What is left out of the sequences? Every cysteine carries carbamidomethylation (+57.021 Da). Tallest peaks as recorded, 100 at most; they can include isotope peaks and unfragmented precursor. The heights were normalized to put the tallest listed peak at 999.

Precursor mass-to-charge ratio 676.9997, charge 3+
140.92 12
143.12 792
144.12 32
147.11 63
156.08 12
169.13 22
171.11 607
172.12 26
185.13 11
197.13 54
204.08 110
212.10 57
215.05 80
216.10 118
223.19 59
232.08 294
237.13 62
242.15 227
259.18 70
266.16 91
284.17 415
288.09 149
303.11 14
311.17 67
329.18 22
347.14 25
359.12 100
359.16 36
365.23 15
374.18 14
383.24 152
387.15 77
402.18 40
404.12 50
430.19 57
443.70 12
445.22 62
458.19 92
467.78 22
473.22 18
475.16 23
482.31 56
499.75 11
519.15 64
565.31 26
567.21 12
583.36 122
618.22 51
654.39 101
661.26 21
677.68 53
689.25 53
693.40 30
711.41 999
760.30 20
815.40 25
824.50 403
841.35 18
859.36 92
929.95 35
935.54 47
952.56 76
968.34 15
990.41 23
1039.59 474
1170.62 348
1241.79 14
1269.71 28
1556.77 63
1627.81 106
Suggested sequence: GLACAGDDVMSQLGATVVHK
Conf.: secure, 99%
PTMs: only the fixed ones
Chemical formula: C84H141N25O29S2
Calculated monoisotopic mass: 2027.9768 Da
Precursor mass error: +0.2 ppm
Share of listed intensity explained: 86%
Cleavages seen: 16 of 19
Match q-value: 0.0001
Observed mass: 2027.977 Da
Annotated peaks: 143.12: a2 | 144.12: a2 M+1 | 147.11: y1 | 171.11: b2 | 172.12: b2 M+1 | 185.13: LA internal | 204.08: AC-CO internal | 216.10: SQ internal | 232.08: AC internal | 237.13: VH internal | 242.15: b3 | 266.16: y2-H2O | 284.17: y2 | 303.11: ACA internal | 311.17: SQL-H2O internal | 329.18: SQL internal | 347.14: MSQ internal | 359.12: AGDD internal | 365.23: y3-H2O | 374.18: a4 | 383.24: y3 | 387.15: GDDV internal | 402.18: b4 | 404.12: CAGD internal | 445.22: a5 | 467.78: y9-H2O^2 | 473.22: b5 | 482.31: y4 | 583.36: y5 | 654.39: y6 | 693.40: y7-H2O | 711.41: y7 | 760.30: b8 | 824.50: y8 | 841.35: b9-H2O | 859.36: b9 | 929.95: y18^2 | 935.54: y9-NH3 | 952.56: y9 | 990.41: b10 | 1039.59: y10 | 1170.62: y11 | 1269.71: y12 | 1556.77: y15 | 1627.81: y16

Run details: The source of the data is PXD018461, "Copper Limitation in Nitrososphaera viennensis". Taxon: Nitrososphaera viennensis EN76. The sample: strain: EN76; material: cells; treatment: copper limitation (TETA chelator); time: 13 days; extract: TRIzol protein extract. Digestion was done with trypsin. Recorded on Q Exactive Plus. Charge deconvolution was applied to those fragments whose charge was readable.